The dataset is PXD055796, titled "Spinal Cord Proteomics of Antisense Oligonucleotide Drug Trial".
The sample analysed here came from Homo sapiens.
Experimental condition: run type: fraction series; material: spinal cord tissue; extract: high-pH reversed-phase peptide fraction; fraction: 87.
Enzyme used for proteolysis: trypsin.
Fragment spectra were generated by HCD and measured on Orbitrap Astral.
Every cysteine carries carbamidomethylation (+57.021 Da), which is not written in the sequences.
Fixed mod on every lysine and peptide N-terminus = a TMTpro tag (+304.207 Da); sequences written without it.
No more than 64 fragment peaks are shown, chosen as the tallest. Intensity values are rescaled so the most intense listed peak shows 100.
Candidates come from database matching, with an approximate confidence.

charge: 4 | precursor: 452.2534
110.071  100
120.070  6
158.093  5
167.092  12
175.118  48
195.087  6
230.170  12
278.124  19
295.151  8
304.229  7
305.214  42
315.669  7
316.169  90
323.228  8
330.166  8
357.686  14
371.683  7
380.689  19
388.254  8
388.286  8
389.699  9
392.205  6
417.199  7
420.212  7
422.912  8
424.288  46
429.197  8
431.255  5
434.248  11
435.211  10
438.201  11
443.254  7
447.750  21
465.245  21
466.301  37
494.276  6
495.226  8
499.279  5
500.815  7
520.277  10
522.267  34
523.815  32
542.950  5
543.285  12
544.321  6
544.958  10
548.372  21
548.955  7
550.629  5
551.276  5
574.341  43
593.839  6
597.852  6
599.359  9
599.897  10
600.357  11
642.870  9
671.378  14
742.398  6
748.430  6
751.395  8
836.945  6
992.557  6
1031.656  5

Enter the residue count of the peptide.
Peptide length = 10 residues.

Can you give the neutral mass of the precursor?
Subtract 1.00728 from the m/z and multiply the result by 4: 1804.984 Da.

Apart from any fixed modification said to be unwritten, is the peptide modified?
Yes, modified as follows: deamidation on N5.

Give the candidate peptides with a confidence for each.
CGHTN[Deamidated]NLRPK (confidence 98%)

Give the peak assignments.
548.372 y(2) | 466.301 y(5)++ | 523.815 y(6)++ | 574.341 y(7)++ | 642.870 y(8)++ | 671.378 y(9)++ | 465.245 b(1) | 522.267 b(2) | 330.166 b(3)++ | 380.689 b(4)++ | 438.201 b(5)++ | 495.226 b(6)++ | 420.212 b(8)+++ | 371.683 b(4)-H2O++ | 429.197 b(5)-H2O++ | 494.276 a(2) | 447.750 precursor-H2O++++ | 167.092 int GH-CO | 195.087 int GH | 110.071 imm H | 305.214 tag ion

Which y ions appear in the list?
y2, y5, y6, y7, y8 and y9.

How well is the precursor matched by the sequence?
The m/z calculates to 452.2539, so the error is -1.0 ppm.

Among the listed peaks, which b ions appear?
b1, b2, b3, b4, b5, b6 and b8.

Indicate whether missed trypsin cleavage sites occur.
None present.